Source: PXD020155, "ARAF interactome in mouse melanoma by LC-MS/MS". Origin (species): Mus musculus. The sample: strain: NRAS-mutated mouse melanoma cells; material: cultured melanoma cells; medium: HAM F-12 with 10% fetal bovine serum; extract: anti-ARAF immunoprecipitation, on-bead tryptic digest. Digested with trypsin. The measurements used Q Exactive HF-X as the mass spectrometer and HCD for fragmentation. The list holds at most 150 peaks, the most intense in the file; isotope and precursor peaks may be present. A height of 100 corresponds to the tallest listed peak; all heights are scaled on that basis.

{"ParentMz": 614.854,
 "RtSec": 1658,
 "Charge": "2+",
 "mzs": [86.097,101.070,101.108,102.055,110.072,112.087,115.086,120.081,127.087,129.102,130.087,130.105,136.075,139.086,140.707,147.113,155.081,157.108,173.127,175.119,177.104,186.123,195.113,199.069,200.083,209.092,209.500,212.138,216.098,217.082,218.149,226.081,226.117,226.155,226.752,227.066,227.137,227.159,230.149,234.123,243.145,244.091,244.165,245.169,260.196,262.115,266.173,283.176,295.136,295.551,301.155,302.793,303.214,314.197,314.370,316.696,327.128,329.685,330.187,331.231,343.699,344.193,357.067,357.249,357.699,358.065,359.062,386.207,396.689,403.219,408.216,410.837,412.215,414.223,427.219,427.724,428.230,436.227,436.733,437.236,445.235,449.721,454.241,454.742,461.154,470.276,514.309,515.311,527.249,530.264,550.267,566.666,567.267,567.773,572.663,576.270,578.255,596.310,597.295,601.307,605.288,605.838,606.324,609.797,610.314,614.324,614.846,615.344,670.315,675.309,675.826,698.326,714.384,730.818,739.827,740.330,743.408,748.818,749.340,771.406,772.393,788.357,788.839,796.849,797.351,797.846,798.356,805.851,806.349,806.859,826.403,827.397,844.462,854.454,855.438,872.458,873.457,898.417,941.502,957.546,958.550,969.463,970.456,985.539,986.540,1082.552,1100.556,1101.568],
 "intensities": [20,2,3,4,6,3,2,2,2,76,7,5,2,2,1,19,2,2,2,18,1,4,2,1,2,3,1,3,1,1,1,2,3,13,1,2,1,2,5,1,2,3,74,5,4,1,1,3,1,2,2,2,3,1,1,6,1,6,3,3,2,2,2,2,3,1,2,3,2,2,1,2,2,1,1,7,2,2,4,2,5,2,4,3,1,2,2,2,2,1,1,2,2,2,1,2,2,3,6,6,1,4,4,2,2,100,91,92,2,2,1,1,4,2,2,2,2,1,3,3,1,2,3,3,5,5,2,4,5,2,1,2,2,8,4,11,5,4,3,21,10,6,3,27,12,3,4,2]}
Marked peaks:
y1: 147.11
y2: 244.17
y3: 357.25
y5: 515.31
b5: 530.26
b6: 601.31
b6²⁺: 301.16
b7: 714.38
b7²⁺: 357.70
b8: 771.41
b8²⁺: 386.21
b9: 872.46
b9²⁺: 436.73
b10: 985.54
y1-H2O: 129.10
y1-NH3: 130.09
y2-H2O: 226.16
y2-NH3: 227.14
b9-H2O: 854.45
b9-NH3: 855.44
b9-H2O²⁺: 427.72
a9: 844.46
a10: 957.55
imm(L/I): 86.10
imm(Q): 101.07
imm(K): 101.11
imm(R-NH3): 112.09
y1-H2O M+1: 130.11
y2 M+1: 245.17
b9²⁺ M+1: 437.24
b9 M+1: 873.46
a10 M+1: 958.55
b10 M+1: 986.54
Assignment: RASSQALGTIPK, 0.99
Modified residues: none; Share of listed intensity explained: 39%; Protein: Microspherule protein 1 (Mcrs1, Q99L90); Location: 33-44; Neutral mass: 1227.693 Da; Residues whose order the peaks leave open: R1-Q5